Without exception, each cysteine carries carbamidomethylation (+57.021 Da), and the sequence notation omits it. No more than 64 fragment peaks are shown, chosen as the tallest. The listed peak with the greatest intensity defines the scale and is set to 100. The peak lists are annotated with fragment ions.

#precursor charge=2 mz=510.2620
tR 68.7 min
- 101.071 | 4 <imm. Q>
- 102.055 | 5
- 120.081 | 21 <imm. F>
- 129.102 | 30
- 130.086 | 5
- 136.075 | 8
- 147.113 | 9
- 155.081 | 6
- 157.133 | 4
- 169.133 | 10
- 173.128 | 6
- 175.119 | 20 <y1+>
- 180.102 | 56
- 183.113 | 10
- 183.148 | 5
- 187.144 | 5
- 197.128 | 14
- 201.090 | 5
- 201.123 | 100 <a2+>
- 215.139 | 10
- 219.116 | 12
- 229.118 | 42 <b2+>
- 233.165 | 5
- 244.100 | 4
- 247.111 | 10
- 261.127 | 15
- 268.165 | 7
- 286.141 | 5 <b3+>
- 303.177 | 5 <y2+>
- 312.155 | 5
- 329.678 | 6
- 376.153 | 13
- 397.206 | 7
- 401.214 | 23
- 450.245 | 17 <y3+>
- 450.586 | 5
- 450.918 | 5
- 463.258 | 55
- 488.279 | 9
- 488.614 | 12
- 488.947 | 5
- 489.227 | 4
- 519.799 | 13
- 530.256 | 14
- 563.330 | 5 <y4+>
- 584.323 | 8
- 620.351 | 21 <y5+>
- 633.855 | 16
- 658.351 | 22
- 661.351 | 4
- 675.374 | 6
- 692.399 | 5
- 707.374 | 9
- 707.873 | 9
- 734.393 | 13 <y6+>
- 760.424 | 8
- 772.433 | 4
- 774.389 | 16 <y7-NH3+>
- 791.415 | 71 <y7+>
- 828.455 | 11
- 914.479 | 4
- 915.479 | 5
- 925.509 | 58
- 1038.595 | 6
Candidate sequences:
* DLGNGLFQR (confidence 0.90)
PTMs: none; Bond coverage: 7 of 8; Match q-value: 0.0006; Observed mass: 1018.509 Da; Order taken from the database: D1-L2
Looks chimeric with: IM[+15.9949]VELPGIKEPER (3+), giving b2+ 261.127, y3+ 401.214, y4+ 530.256, y5+ 658.351, y7+ 828.455, y8+ 925.509, y9+ 1038.595

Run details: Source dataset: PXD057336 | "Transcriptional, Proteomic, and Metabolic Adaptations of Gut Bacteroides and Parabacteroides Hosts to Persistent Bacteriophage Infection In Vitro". The proteins underwent trypsin digestion. The spectra come from Orbitrap Exploris 480, and fragmentation was by HCD.